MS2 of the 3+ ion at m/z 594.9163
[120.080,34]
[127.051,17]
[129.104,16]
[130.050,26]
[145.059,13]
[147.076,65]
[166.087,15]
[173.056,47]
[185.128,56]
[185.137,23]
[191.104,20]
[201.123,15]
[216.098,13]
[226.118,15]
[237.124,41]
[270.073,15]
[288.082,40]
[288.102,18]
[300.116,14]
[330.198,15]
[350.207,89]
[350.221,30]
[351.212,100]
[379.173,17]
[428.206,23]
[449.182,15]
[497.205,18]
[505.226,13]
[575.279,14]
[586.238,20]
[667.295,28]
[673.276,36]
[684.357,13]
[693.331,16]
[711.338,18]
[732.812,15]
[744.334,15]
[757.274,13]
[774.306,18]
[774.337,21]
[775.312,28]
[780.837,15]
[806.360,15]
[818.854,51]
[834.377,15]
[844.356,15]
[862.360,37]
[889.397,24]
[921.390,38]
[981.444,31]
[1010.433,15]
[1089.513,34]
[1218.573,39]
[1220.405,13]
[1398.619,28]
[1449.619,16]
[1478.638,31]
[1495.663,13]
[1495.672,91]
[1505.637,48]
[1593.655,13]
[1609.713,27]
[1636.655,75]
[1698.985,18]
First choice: GDDPSDKFFTSHNGMQ (prob. 0.99)
PTMs: none
Formula: C75H107N21O28S
Theoretical neutral mass: 1781.7315 Da
Protein's organism: Homo sapiens
Precursor neutral mass: 1781.727 Da
Residues whose order the peaks leave open: G1-D2, S5-F8, N13-G14
Peak annotations:
- y(1), 147.08
- y(4), 449.18
- y(5), 586.24
- y(6), 673.28
- y(7), 774.31
- y(8), 921.39
- y(12), 1398.62
- y(13), 1495.66
- b(2), 173.06
- b(3), 288.08
- b(8), 862.36
- b(9)(2+), 505.23
- b(14), 1505.64
- b(15), 1636.66
- b(15)(2+), 818.85
- y(1)-NH3, 130.05
- y(13)-NH3, 1478.64
- y(14)-NH3, 1593.66
- b(3)-H2O, 270.07
- b(8)-H2O, 844.36
- a(2), 145.06
- int. PSDKF, 575.28
- imm. F, 120.08

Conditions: The sample was prepared from Homo sapiens. Measurement was carried out with no protease digestion. The instrument used was Q Exactive Plus.